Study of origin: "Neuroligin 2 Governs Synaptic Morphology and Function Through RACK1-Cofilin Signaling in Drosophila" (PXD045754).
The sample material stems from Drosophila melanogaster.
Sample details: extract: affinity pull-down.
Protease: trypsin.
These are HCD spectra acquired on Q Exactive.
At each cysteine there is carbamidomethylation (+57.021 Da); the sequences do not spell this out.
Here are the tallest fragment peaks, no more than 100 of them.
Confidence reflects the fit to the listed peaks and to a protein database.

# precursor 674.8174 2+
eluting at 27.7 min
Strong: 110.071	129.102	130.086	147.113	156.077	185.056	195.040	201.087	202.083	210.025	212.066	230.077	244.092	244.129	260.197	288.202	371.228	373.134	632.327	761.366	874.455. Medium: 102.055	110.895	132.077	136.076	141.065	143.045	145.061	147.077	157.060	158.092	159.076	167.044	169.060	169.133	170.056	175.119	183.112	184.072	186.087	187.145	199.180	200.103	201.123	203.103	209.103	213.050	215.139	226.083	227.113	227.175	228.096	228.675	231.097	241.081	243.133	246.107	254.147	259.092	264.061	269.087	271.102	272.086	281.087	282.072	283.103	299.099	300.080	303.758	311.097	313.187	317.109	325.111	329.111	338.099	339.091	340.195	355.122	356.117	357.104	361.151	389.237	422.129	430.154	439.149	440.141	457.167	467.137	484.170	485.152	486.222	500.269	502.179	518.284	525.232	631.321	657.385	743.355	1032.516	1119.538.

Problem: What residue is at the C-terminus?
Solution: K, lysine.

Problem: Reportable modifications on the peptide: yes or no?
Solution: No, nothing to report.

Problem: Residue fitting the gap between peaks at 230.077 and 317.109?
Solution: The residue matching the gap of 87.032 is serine (S), residue mass 87.032.

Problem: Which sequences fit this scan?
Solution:
1. DNSGTIENEELK [99%]

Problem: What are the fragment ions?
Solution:
102.055 → Imm-E
129.102 → y1-H2O
130.086 → y1-NH3
147.113 → y1
202.083 → a2
212.066 → b2-H2O
213.050 → b2-NH3
228.096 → internal SGT-H2O
230.077 → b2
246.107 → internal SGT
260.197 → y2
299.099 → b3-H2O
300.080 → b3-NH3
317.109 → b3
355.122 → internal ENE-H2O
356.117 → b4-H2O
357.104 → b4-NH3
371.228 → y3-H2O
373.134 → internal ENE
389.237 → y3
457.167 → b5-H2O
486.222 → internal IENE
500.269 → y4-H2O
502.179 → internal ENEE
518.284 → y4
632.327 → y5
743.355 → y6-H2O
761.366 → y6
874.455 → y7
1032.516 → y9
1119.538 → y10

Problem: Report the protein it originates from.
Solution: Calbindin-32 (Cbp53E, P41044), residues 239 to 250.